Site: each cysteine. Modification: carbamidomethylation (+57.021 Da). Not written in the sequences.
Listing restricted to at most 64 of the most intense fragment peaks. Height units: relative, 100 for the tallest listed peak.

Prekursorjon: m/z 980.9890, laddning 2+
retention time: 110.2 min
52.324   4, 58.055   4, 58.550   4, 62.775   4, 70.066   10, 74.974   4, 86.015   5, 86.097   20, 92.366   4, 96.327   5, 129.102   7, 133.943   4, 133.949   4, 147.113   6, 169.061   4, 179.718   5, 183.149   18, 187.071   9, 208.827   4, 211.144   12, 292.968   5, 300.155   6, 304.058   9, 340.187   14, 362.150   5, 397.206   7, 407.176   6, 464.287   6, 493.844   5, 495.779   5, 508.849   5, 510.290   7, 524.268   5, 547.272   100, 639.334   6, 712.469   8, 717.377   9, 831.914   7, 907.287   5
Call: EGLPIEGFCVAAGIPSSEK
Certainty: 0.90
Error: +1.2 ppm
Explained intensity: 68%
Cleavages seen: 8 of 18
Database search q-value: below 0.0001
Species: Cryptococcus neoformans
Neutral mass: 1959.963 Da
Annotation: Imm-P at 70.066; Imm-L/I at 86.097; y1-H2O at 129.102; y1 at 147.113; b2-H2O at 169.061; internal LP-CO at 183.149; b2 at 187.071; internal LP at 211.144; b3 at 300.155; internal PIE at 340.187; b4 at 397.206; internal FCV at 407.176; b5 at 510.290; y5 at 547.272; b6 at 639.334; y7 at 717.377

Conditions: The sample was taken from Cryptococcus neoformans VNI. Sample conditions: strain: clinical isolate 2807 (VNI); material: cytoplasmic protein extract of yeast cells; medium: minimal medium. Proteins were proteolysed with trypsin. The mass spectrometer used for acquisition was Q Exactive HF.